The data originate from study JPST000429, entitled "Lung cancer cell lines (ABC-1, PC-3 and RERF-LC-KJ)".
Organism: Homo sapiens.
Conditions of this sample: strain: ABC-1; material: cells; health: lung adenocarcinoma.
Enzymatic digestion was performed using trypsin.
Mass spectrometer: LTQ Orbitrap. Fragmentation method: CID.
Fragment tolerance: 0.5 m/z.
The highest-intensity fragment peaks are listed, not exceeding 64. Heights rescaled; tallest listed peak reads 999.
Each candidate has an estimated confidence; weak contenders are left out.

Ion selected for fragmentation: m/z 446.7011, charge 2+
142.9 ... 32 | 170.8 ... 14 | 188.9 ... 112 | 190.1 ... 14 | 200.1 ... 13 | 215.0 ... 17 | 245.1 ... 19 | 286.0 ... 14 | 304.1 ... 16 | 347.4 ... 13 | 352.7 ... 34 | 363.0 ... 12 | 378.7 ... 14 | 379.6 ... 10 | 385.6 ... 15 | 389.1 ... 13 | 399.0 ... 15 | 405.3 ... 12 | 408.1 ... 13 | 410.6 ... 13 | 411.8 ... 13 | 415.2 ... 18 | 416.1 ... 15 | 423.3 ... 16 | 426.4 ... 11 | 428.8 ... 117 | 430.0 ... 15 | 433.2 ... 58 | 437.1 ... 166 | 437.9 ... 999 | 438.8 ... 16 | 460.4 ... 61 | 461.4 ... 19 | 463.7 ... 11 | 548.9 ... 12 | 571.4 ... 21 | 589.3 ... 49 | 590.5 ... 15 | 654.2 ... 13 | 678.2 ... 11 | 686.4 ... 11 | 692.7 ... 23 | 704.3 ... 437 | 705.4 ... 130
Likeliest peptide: STDEPSEK 98%
Modifications: none
Molecular formula: C35H57N9O18
Bonds covered: 3 of 7
Protein: Fructose-1,6-bisphosphatase 1 (FBP1, P09467)
Species: Homo sapiens
Order not fixed by the main ion series: S1-T2, P5-K8
Peak annotations: [(188.9, "b2"), (352.7, "y6(2+)"), (433.2, "b4"), (437.9, "precursor-H2O(2+)"), (460.4, "y4"), (461.4, "y4 13C"), (571.4, "y5-H2O"), (589.3, "y5"), (590.5, "y5 13C"), (704.3, "y6"), (705.4, "y6 13C")]